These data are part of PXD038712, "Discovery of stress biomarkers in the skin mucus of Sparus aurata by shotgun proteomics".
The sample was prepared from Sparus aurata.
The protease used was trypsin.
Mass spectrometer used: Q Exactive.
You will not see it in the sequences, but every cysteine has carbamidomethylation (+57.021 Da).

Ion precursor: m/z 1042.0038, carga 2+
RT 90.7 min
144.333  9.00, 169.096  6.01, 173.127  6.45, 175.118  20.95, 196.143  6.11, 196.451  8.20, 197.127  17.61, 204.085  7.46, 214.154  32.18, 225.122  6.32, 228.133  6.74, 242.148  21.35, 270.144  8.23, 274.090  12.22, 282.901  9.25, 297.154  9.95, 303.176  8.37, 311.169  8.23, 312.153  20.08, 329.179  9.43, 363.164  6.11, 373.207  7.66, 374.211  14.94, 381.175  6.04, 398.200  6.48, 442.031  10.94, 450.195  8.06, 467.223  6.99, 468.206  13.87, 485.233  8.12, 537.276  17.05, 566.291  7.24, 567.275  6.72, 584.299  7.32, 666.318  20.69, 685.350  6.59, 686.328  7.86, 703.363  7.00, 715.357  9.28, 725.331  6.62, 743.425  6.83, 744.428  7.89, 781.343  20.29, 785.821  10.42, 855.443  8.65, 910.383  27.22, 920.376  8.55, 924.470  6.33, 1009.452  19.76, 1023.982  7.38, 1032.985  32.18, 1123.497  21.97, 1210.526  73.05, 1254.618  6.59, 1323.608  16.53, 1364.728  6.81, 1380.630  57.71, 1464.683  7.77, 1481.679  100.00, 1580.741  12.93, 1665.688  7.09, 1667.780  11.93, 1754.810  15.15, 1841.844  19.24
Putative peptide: QLSSSVTGLSNVEDEYAQR - almost certain
Modifications: none; Formula: C86H139N25O35; Calculated mass: 2081.9865 Da; Precursor mass error: +3.1 ppm; Share of listed intensity explained: 70%; Bonds covered: 17 of 18; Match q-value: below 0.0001; Protein: IQ motif containing GTPase activating protein 1 (IQGAP1, A0A671W2W0); Species: Sparus aurata; Order not shown by the fragments: Q1-L2
Assigned peaks: 175.118: y_1; 214.154: a_2; 225.122: b_2-NH3; 242.148: b_2; 303.176: y_2; 311.169: b_3-H2O; 312.153: b_3-NH3; 329.179: b_3; 363.164: internal YAQ; 374.211: y_3; 398.200: b_4-H2O; 485.233: b_5-H2O; 537.276: y_4; 584.299: b_6-H2O; 666.318: y_5; 685.350: b_7-H2O; 686.328: b_7-NH3; 703.363: b_7; 781.343: y_6; 910.383: y_7; 1009.452: y_8; 1032.985: precursor-H2O 2+; 1123.497: y_9; 1210.526: y_10; 1323.608: y_11; 1380.630: y_12; 1481.679: y_13; 1580.741: y_14; 1667.780: y_15; 1754.810: y_16; 1841.844: y_17